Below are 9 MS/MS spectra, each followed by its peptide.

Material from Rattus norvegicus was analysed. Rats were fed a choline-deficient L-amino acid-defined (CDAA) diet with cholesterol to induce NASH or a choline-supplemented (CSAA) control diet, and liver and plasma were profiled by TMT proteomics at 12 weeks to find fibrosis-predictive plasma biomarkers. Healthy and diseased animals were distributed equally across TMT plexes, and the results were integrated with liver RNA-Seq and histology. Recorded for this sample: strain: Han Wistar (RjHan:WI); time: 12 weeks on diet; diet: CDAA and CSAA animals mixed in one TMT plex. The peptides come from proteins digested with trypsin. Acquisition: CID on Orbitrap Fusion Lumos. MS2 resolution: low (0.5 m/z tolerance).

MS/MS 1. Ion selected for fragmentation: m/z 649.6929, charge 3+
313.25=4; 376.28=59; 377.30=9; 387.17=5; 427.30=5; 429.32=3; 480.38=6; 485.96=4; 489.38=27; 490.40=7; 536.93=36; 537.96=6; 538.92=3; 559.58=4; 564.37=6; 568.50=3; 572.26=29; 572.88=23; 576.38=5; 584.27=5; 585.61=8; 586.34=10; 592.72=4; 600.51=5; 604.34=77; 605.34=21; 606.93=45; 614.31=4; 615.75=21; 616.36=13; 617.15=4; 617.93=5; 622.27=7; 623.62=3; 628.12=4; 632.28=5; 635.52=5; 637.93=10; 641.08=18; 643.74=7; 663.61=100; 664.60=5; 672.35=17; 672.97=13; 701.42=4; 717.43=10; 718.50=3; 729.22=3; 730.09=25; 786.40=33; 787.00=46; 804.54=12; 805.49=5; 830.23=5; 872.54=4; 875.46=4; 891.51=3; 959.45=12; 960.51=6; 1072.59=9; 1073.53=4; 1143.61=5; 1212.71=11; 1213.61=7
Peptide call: [TMT6plex]-NEDLEEIASIDLK[TMT6plex]
How sure: 99%
Alternatives: none in contention
Formula: C79[13C]8H145N17[15N]2O30
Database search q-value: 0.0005
Ion assignments:
m/z 376.28: y1
m/z 489.38: y2
m/z 604.34: y3
m/z 717.43: y4
m/z 804.54: y5
m/z 875.46: y6
m/z 559.58: y8 2+
m/z 701.42: b4
m/z 959.45: b6
m/z 480.38: b6 2+
m/z 1072.59: b7
m/z 536.93: b7 2+
m/z 1143.61: b8
m/z 572.26: b8 2+
m/z 615.75: b9 2+
m/z 672.35: b10 2+
m/z 730.09: b11 2+
m/z 786.40: b12 2+
m/z 586.34: y3-H2O
m/z 429.32: y6-H2O 2+
m/z 606.93: b9-H2O 2+
m/z 663.61: b10-H2O 2+
m/z 377.30: y1 13C
m/z 490.40: y2 13C
m/z 605.34: y3 13C
m/z 718.50: y4 13C
m/z 805.49: y5 13C
m/z 960.51: b6 13C
m/z 1073.53: b7 13C

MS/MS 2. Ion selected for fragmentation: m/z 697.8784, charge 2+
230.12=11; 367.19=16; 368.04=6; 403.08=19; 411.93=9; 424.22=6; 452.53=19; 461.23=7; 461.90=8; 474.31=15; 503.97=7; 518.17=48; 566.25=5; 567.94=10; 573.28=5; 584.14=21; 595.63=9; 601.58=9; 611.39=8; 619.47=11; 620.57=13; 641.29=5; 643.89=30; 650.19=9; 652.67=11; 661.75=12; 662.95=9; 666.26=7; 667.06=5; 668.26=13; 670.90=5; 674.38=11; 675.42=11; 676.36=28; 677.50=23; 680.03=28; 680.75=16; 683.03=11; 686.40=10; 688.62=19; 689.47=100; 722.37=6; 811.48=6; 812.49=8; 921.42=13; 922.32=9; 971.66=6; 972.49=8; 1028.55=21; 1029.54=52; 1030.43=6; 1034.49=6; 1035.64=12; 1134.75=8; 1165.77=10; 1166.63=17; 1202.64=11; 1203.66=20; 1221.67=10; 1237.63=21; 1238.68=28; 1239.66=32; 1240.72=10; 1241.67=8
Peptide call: [TMT6plex]-HGC[Carbamidomethyl]HTVIVSR
How sure: 99%
Alternatives: none in contention
Formula: C56[13C]4H100N19[15N]O16S
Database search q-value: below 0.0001
Ion assignments:
m/z 474.31: y4
m/z 573.28: y5
m/z 674.38: y6
m/z 811.48: y7
m/z 1028.55: y9
m/z 367.19: b1
m/z 424.22: b2
m/z 584.14: b3
m/z 921.42: b6
m/z 461.23: b6 2+
m/z 1034.49: b7
m/z 518.17: b7 2+
m/z 566.25: b3-H2O
m/z 1202.64: b9-H2O
m/z 922.32: b6 13C

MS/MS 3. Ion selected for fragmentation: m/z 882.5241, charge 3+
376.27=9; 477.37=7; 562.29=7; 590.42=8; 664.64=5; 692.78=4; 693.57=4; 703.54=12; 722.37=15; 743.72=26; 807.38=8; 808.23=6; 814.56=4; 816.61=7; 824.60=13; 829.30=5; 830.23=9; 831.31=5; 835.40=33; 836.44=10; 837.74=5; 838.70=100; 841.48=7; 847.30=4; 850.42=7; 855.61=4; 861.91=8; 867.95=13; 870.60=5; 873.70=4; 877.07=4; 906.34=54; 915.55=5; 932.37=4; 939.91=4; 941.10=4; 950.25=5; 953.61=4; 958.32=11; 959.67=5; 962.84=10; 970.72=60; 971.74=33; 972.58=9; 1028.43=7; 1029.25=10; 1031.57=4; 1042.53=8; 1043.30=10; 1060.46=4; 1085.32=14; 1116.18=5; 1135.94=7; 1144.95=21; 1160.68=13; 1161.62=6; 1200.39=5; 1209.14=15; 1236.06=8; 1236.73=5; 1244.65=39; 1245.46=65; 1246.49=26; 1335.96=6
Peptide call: [TMT6plex]-QGFC[Carbamidomethyl]IPVETGK[TMT6plex]PGLLLTK[TMT6plex]
How sure: 99%
Alternatives: none in contention
Formula: C113[13C]12H208N25[15N]3O31S
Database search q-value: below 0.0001
Ion assignments:
m/z 376.27: y1
m/z 477.37: y2
m/z 590.42: y3
m/z 703.54: y4
m/z 816.61: y5
m/z 873.70: y6
m/z 970.72: y7
m/z 664.64: y8 2+
m/z 743.72: y10 2+
m/z 906.34: y13 2+
m/z 962.84: y14 2+
m/z 1116.18: y16 2+
m/z 1144.95: y17 2+
m/z 562.29: b3
m/z 722.37: b4
m/z 835.40: b5
m/z 932.37: b6
m/z 1031.57: b7
m/z 1160.68: b8
m/z 838.70: b11 2+
m/z 1085.32: b16 2+
m/z 855.61: y6-H2O
m/z 836.44: b5 13C
m/z 971.74: y7 13C
m/z 1161.62: b8 13C

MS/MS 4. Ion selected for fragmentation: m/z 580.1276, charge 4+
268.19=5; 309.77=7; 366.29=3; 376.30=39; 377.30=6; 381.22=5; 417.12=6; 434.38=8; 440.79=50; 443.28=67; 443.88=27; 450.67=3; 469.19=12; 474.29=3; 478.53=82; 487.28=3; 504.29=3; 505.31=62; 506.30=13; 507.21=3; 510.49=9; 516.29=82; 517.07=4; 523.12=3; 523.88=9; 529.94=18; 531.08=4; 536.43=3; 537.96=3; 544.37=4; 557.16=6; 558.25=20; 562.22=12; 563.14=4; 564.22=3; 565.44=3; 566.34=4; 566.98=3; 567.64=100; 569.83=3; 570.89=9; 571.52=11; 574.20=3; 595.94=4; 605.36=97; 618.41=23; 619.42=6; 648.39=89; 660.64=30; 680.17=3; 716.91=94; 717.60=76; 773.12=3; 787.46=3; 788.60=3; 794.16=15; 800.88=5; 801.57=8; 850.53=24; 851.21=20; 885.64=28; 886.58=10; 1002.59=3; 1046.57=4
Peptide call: [TMT6plex]-GK[TMT6plex]GHLLLAAIPGLLEK[TMT6plex]
How sure: 99%
Alternatives: none in contention
Formula: C100[13C]12H192N23[15N]3O25
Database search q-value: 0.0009
Ion assignments:
m/z 376.30: y1
m/z 505.31: y2
m/z 618.41: y3
m/z 788.60: y5
m/z 885.64: y6
m/z 443.28: y6 2+
m/z 570.89: y9 2+
m/z 660.64: b9 2+
m/z 440.79: b9 3+
m/z 716.91: b10 2+
m/z 478.53: b10 3+
m/z 794.16: b12 2+
m/z 529.94: b12 3+
m/z 850.53: b13 2+
m/z 567.64: b13 3+
m/z 605.36: b14 3+
m/z 648.39: b15 3+
m/z 487.28: y2-H2O
m/z 377.30: y1 13C
m/z 506.30: y2 13C
m/z 619.42: y3 13C
m/z 886.58: y6 13C

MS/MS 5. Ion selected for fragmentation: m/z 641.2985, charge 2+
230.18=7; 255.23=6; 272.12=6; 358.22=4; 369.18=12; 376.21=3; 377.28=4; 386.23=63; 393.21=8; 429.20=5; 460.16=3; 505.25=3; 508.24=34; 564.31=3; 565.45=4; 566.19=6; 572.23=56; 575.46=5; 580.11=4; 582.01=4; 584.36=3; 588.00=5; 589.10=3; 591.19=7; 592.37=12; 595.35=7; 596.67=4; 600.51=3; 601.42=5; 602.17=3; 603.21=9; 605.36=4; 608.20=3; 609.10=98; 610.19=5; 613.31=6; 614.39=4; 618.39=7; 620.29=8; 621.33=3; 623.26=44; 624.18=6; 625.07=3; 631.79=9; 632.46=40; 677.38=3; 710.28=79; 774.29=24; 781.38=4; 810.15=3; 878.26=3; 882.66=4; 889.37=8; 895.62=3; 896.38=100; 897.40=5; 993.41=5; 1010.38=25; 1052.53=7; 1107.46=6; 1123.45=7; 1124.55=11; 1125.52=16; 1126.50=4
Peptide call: [TMT6plex]-YDSDADNPR
How sure: 99%
Alternatives: none in contention
Formula: C50[13C]4H81N14[15N]O21
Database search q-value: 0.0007
Ion assignments:
m/z 272.12: y2
m/z 386.23: y3
m/z 572.23: y5
m/z 774.29: y7
m/z 889.37: y8
m/z 393.21: b1
m/z 508.24: b2
m/z 595.35: b3
m/z 710.28: b4
m/z 781.38: b5
m/z 896.38: b6
m/z 1010.38: b7
m/z 1107.46: b8
m/z 369.18: y3-NH3
m/z 878.26: b6-H2O
m/z 993.41: b7-NH3
m/z 632.46: prec-H2O 2+
m/z 897.40: b6 13C

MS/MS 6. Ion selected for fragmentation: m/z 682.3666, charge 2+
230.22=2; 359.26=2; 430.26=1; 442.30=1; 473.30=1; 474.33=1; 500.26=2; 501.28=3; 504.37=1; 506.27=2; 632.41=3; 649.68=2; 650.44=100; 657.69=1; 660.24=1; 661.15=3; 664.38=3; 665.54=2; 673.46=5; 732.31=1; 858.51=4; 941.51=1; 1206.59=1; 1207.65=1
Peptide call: [TMT6plex]-EM[Oxidation]PEGAAGK[TMT6plex]
How sure: 90%
Alternatives: none in contention
Formula: C52[13C]8H100N12[15N]2O19S
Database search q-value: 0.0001
Ion assignments:
m/z 504.37: y3
m/z 632.41: y5
m/z 858.51: y7
m/z 506.27: b2
m/z 673.46: prec-H2O 2+

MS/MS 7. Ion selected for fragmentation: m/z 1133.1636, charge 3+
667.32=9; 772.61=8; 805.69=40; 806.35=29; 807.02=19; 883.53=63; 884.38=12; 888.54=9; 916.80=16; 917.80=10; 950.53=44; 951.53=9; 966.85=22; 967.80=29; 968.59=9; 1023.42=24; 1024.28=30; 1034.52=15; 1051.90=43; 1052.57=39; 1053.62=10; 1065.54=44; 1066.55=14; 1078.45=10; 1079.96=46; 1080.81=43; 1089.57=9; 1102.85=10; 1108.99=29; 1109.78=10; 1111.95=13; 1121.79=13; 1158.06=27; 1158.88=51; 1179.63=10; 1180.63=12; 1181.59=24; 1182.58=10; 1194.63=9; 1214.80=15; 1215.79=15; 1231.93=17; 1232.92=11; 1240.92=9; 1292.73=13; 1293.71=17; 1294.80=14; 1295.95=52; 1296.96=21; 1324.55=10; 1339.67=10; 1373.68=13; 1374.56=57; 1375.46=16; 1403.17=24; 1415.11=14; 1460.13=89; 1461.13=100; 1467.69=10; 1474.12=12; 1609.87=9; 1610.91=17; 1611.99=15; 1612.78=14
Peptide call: [TMT6plex]-GEDDSWDFGTGAGFFVNATEDPWNTNYR
How sure: 90%
Alternatives: none in contention
Formula: C149[13C]4H206N37[15N]O51
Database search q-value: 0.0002
Ion assignments:
m/z 667.32: y5
m/z 950.53: y7
m/z 1065.54: y8
m/z 1194.63: y9
m/z 1108.99: y20 2+
m/z 1034.52: b7
m/z 1181.59: b8
m/z 1339.67: b10
m/z 1467.69: b12
m/z 1051.90: b18 2+
m/z 1102.85: b19 2+
m/z 951.53: y7 13C
m/z 1066.55: y8 13C

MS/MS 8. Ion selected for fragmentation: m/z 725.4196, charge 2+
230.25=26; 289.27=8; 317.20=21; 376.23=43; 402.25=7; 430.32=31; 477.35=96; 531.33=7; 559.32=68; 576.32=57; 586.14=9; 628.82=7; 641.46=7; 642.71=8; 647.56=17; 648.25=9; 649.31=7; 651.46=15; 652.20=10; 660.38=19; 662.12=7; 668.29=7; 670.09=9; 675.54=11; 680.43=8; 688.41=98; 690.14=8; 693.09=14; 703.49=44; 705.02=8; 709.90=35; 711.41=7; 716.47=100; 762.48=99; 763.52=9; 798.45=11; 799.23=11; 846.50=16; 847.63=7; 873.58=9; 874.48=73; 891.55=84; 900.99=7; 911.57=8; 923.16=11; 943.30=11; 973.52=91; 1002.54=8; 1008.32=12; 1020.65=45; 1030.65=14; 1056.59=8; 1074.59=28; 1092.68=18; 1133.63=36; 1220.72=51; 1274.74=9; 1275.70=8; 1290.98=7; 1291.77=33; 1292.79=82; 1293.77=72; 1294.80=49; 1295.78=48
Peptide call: [TMT6plex]-SLEEWVTK[TMT6plex]
How sure: 99%
Alternatives: none in contention
Formula: C61[13C]8H110N12[15N]2O19
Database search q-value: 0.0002
Ion assignments:
m/z 376.23: y1
m/z 477.35: y2
m/z 576.32: y3
m/z 762.48: y4
m/z 891.55: y5
m/z 1020.65: y6
m/z 1133.63: y7
m/z 317.20: b1
m/z 430.32: b2
m/z 559.32: b3
m/z 688.41: b4
m/z 874.48: b5
m/z 973.52: b6
m/z 1074.59: b7
m/z 873.58: y5-H2O
m/z 1002.54: y6-H2O
m/z 1056.59: b7-H2O
m/z 289.27: a1
m/z 402.25: a2
m/z 531.33: a3
m/z 660.38: a4
m/z 846.50: a5
m/z 716.47: prec-H2O 2+
m/z 763.52: y4 13C

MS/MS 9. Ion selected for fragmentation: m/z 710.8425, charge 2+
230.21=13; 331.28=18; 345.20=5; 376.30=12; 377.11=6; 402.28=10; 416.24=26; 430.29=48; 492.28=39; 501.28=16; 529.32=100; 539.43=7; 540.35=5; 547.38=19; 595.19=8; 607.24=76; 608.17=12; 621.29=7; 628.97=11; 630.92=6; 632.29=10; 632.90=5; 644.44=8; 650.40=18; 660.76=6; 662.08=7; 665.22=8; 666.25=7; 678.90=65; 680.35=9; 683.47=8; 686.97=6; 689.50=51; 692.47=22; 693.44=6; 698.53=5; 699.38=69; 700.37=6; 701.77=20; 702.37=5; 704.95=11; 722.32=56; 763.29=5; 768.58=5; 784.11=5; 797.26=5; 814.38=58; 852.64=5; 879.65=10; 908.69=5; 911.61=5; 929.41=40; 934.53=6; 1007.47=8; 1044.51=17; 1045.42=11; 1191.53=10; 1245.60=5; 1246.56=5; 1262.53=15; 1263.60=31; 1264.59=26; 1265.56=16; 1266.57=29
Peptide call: [TMT6plex]-FDDDC[Carbamidomethyl]YK[TMT6plex]
How sure: 99%
Alternatives: none in contention
Formula: C57[13C]8H95N11[15N]2O20S
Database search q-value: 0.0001
Ion assignments:
m/z 376.30: y1
m/z 539.43: y2
m/z 699.38: y3
m/z 814.38: y4
m/z 929.41: y5
m/z 1044.51: y6
m/z 492.28: b2
m/z 607.24: b3
m/z 722.32: b4
m/z 701.77: prec-H2O 2+
m/z 608.17: b3 13C
m/z 700.37: y3 13C